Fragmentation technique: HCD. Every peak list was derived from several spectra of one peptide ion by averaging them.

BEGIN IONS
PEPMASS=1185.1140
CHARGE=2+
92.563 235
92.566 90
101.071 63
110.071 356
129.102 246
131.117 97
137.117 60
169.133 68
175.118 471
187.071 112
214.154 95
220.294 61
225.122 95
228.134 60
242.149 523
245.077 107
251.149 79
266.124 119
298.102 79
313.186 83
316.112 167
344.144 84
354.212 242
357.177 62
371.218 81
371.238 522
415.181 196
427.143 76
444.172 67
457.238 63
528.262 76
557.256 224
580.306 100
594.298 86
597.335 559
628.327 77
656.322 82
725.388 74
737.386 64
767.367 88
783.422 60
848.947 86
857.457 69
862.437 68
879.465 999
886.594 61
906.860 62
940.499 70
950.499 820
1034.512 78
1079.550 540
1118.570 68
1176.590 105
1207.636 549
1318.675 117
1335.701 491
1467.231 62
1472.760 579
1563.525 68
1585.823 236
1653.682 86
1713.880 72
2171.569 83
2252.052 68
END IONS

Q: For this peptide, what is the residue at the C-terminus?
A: R, that is, arginine.

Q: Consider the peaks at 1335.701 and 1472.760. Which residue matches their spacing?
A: The spacing of 137.059 matches histidine (H), whose residue mass is 137.059.

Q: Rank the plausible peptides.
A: LQADEVQLHQKEAPGQPEPVR
Chance of being right: 99%

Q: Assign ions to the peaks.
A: y1 +R 175.12 | y3 +PV 371.24 | y5 +PE 597.34 | y6 +Q 725.39 | y8 +PG 879.47 | y9 +A 950.50 | y10 +E 1079.55 | y11 +K 1207.64 | y12 +Q 1335.70 | y13 +H 1472.76 | y14 +L 1585.82 | y15 +Q 1713.88 | y15++ 857.46 | b2 +LQ 242.15 | b3 +A 313.19 | b5 +DE 557.26 | b6 +V 656.32 | b9 +QLH 1034.51 | y3-NH3 354.21 | y5-NH3 580.31 | y8-NH3 862.44 | y12-NH3 1318.68 | y15-NH3++ 848.95 | b2-NH3 225.12 | b7-NH3 767.37 | a2 214.15 | a6 628.33 | p-NH3++ 1176.59 | int AD 187.07 | int VQ 228.13 | int DE 245.08 | int LH 251.15 | int HQ 266.12 | int ADE-H2O 298.10 | int ADE 316.11 | int DEV 344.14 | int EVQ 357.18 | int ADEV 415.18 | int QADE 444.17 | int QKEA 457.24 | imm Q 101.07 | imm H 110.07

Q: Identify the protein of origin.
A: LPS-assembly protein LptD (lptD, P31554), residues 82 to 102.

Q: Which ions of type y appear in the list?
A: y1, y3, y5, y6, y8, y9, y10, y11, y12, y13, y14 and y15.

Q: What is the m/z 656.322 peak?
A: The identity of the m/z 656.322 peak is b6: the first 6 residues (LQADEV), charge 1+.

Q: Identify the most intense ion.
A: Assignment for m/z 879.465: y8, i.e. the last 8 residues (PGQPEPVR), charge 1+.